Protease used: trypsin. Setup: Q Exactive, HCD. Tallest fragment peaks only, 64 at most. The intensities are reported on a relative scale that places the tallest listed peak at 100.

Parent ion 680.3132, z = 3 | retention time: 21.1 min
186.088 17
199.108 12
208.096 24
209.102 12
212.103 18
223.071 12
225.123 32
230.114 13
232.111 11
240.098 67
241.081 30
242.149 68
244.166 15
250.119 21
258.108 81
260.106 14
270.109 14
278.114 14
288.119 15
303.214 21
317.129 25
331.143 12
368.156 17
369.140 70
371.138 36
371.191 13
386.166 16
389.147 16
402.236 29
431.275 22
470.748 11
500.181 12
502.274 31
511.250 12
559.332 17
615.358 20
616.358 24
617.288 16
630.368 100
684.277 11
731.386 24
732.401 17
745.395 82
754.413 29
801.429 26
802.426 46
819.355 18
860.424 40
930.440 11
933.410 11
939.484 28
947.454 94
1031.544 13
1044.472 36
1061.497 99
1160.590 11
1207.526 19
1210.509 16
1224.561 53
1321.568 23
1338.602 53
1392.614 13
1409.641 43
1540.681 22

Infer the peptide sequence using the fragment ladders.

The precursor, m/z 680.3132 with charge state 3+, has neutral mass 2037.918 Da.

Start at 19.018 (water plus a proton) and follow the y series from the C-terminus:
y2 303.214: +284.196 = possibly K + R
y3 431.275: +128.061 = Q
y4 559.332: +128.057 = Q
y5 630.368: +71.036 = A
y6 745.395: +115.027 = D
y7 860.424: +115.029 = D
y8 947.454: +87.030 = S
y9 1061.497: +114.043 = N
y10 1224.561: +163.064 = Y
y11 1338.602: +114.041 = N
y12 1409.641: +71.039 = A
y13 1540.681: +131.040 = M
The gap from the last y ion to the whole peptide (MH+) is 498.24, which corresponds to an unread stretch

b series, read from the N-terminus, starting from a proton (1.007):
b2 242.149: +241.142 = possibly L/I + Q
b3 371.191: +129.042 = E

Joining the ladders at b 371.191 and y 1540.681: 128.06 = Q

The steps fix <241.142>EQMANYNSDDAQQ<284.196>, where a mass stands for residues that they leave open.

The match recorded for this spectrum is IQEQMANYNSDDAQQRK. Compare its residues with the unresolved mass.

241.142 Da is IQ, whose residues add up to 241.143.
284.196 Da is RK, whose residues add up to 284.196.
Its calculated mass is 2037.917 Da, and the precursor gives 2037.918.

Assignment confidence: confident, 99%
Fragment assignments:
int AN: 186.088
b2-NH3: 225.123
int QE-CO: 230.114
int QM-CO: 232.111
int QE-H2O: 240.098
b2: 242.149
int NY-CO: 250.119
int QE: 258.108
int QM: 260.106
int NY: 278.114
y2: 303.214
int MAN: 317.129
int QMA: 331.143
int QEQ-H2O: 368.156
int EQM-H2O: 371.138
b3: 371.191
int QEQ: 386.166
int EQM: 389.147
y3: 431.275
y4: 559.332
y5: 630.368
y6: 745.395
y7: 860.424
y8: 947.454
y9-NH3: 1044.472
y9: 1061.497
y10-NH3: 1207.526
y10: 1224.561
y11-NH3: 1321.568
y11: 1338.602
y12-NH3: 1392.614
y12: 1409.641
y13: 1540.681